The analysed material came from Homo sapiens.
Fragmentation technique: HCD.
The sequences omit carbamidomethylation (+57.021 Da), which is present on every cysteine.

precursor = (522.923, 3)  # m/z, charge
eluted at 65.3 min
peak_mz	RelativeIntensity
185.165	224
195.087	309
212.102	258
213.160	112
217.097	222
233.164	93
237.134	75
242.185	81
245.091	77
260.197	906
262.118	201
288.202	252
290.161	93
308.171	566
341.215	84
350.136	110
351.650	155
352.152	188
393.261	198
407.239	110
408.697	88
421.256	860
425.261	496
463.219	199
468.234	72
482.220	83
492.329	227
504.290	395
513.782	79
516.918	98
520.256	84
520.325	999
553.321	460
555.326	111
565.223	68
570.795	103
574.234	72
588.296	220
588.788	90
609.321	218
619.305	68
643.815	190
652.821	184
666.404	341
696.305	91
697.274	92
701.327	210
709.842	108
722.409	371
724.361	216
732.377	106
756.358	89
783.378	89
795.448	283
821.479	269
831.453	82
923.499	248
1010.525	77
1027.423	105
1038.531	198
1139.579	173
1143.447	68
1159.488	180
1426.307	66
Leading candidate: PNN[Deamidated]TTDQELQHIR
Match probability: 80%
Next best: PNNTTDQELQHIR as its M+1 isotope (10%); PN[Deamidated]NTTDQELQHIR (5%)
Protein match: Eukaryotic translation initiation factor 6 (EIF6, P56537)
Measured neutral mass: 1565.747 Da
What each peak is, assuming the first: 425.26 (y3); 553.32 (y4); 666.40 (y5); 795.45 (y6); 212.10 (b2); 288.20 (y2); 923.50 (y7); 1038.53 (y8); 1139.58 (y9); 516.92 (precursor-H2O+++)